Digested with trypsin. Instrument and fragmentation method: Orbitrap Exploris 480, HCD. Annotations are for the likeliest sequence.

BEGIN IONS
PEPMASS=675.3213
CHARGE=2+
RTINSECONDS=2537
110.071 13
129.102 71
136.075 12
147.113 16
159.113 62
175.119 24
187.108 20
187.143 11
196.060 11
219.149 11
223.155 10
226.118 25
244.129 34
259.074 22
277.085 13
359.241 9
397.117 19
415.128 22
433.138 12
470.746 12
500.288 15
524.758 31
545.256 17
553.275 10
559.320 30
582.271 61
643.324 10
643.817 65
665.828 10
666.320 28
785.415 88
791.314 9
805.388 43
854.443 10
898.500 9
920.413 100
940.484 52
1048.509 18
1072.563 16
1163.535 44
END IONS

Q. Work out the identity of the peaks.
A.
y1	175.119
y3	359.241
y5	559.320
y7	805.388
y8	920.413
y9	1048.509
y9(2+)	524.758
y10	1163.535
y10(2+)	582.271
b2	187.108
b5	545.256
a2	159.113
parent-H2O(2+)	666.320
int. DK	244.129
int. DMDA	433.138

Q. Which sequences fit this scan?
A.
1. SVDKDMDAEAIR: 99%

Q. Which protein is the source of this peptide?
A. TonB family protein (DWX27_08670, A0A3E4KV13, Bacteroides intestinalis), residues 420 to 431.

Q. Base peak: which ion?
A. m/z 920.413 corresponds to y8, i.e. the last 8 residues (DMDAEAIR), charge 1+.

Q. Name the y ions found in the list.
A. y1, y3, y5, y7, y8, y9 and y10.

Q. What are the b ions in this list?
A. b2 and b5.